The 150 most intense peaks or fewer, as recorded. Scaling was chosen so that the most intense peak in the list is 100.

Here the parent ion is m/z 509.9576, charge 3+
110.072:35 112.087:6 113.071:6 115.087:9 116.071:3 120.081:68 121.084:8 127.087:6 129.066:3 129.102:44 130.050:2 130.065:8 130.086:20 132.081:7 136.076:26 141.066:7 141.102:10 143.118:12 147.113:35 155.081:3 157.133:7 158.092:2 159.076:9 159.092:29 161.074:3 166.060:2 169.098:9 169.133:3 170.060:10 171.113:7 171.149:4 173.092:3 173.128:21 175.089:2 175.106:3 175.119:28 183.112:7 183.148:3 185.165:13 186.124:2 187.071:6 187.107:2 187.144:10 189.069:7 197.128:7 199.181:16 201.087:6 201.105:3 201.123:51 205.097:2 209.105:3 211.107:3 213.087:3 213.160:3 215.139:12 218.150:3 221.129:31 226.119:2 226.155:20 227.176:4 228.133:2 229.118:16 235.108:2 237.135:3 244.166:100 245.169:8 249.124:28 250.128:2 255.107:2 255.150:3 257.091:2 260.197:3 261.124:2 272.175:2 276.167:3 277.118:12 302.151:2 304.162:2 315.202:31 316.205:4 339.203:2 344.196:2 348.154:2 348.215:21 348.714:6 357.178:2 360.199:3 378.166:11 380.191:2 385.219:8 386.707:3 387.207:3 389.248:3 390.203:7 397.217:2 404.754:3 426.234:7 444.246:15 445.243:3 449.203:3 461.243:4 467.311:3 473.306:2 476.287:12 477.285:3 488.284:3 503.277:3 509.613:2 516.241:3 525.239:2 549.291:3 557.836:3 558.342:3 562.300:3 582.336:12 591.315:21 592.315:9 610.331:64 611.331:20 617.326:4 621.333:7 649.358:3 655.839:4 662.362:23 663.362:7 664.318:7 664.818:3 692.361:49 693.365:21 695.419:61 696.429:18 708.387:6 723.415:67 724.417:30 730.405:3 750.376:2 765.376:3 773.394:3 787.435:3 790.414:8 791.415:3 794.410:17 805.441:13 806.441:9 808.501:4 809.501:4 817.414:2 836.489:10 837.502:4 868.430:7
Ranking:
#1 IDRPAGIITFEAPK, 99%
Theoretical neutral mass: 1526.8457 Da
Precursor mass error: +3.5 ppm
Matched intensity: 65%
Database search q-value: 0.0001
Protein: PCI domain-containing protein (PANT1444_LOCUS13796, A0A7S0EX62)
Protein positions: 423-436
Taxon: Phaeocystis antarctica
Neutral mass: 1526.851 Da
Ion assignments:
ion	m/z
R-NH3 immonium	112.09
F immonium	120.08
F immonium iso1	121.08
internal-AG	129.07
y1-H2O+	129.10
y1-NH3+	130.09
internal-PA-CO	141.10
internal-GI-CO	143.12
y1+	147.11
internal-PA	169.10
internal-GI	171.11
internal-EA-CO	173.09
internal-IT-CO	187.14
internal-IT-H2O	197.13
internal-II-CO	199.18
internal-EA	201.09
a2+	201.12
b2-H2O+	211.11
internal-IT	215.14
internal-TF-CO	221.13
internal-PAG	226.12
y2-H2O+	226.16
internal-II	227.18
b2+	229.12
y2+	244.17
y2+ iso1	245.17
internal-TF	249.12
internal-TF iso1	250.13
internal-FE	277.12
y3+	315.20
y3+ iso1	316.21
internal-PAGI	339.20
internal-FEA	348.15
internal-TFE	378.17
b3+	385.22
y4-H2O+	426.23
y4+	444.25
internal-TFEA	449.20
y9++	488.28
a6+	582.34
y5+	591.32
y5+ iso1	592.32
b6+	610.33
b6+ iso1	611.33
y6+	692.36
y6+ iso1	693.37
a7+	695.42
a7+ iso1	696.43
b7+	723.42
b7+ iso1	724.42
y7-H2O+	787.44
y7+	805.44
y7+ iso1	806.44

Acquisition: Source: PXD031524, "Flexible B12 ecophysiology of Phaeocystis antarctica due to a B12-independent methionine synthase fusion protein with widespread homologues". Organism(s): Phaeocystis antarctica. Digestion: trypsin. Spectrometer: Q Exactive.